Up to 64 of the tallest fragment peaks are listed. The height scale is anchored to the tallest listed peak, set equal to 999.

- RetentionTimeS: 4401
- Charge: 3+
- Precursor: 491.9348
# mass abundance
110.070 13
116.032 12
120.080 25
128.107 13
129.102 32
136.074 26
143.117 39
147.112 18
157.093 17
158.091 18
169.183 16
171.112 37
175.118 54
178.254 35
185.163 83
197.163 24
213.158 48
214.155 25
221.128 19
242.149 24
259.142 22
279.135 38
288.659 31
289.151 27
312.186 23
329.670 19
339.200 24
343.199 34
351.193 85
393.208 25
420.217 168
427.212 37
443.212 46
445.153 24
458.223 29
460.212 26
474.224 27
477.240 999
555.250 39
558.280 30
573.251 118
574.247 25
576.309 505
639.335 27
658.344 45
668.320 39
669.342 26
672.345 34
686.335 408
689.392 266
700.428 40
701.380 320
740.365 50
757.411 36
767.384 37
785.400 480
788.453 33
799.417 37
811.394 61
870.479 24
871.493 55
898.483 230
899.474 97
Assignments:
477.240  y5+
576.309  y6+
785.400  b7+
686.335  b6+
689.392  y7+
898.483  b8+
420.217  y4+
573.251  b5+
185.163  internal IV-CO
175.118  y1+
213.158  internal IV
443.212  internal VDDI
658.344  a6+
668.320  b6-H2O+
767.384  b7-H2O+
757.411  a7+
343.199  b3+
788.453  y8+
288.659  y6++
458.223  b4+
460.212  y5-NH3+
393.208  b7++
445.153  internal DVDD
259.142  y2-NH3+
158.091  y1-NH3+
Proposed peptide: KDVDDIVLVGGSTR, probability 0.99
Calculated monoisotopic mass: 1472.7835 Da | Explained intensity: 71%

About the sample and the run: The sample: organism: Saccharomyces cerevisiae. Digestion of the proteins employed trypsin. Which fragmentation method? HCD.